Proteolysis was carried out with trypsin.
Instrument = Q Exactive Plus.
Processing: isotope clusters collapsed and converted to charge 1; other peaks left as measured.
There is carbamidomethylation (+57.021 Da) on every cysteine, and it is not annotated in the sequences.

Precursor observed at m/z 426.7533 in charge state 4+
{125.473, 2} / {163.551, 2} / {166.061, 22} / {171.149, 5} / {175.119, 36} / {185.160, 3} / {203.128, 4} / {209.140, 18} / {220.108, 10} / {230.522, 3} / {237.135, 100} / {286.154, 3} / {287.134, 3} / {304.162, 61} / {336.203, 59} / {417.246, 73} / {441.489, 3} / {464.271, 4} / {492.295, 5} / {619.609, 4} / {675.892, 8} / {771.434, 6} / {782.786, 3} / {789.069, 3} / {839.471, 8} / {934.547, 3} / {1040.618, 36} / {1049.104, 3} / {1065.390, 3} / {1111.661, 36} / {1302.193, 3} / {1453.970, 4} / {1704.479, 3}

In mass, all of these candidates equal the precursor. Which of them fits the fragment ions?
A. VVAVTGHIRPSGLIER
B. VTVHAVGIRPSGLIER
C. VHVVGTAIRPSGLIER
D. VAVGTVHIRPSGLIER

Best fit: C
b and y ions matched: 6 for A, 6 for B, 10 for C and 6 for D.

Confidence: confident
Fragment assignments: 175.119 (y1), 209.140 (a2), 237.135 (b2), 286.154 (y2-H2O), 287.134 (y2-NH3), 304.162 (y2), 336.203 (b3), 417.246 (y3), 464.271 (y8++), 492.295 (b5), 675.892 (y13-H2O++), 771.434 (y7), 1040.618 (y9), 1111.661 (y10)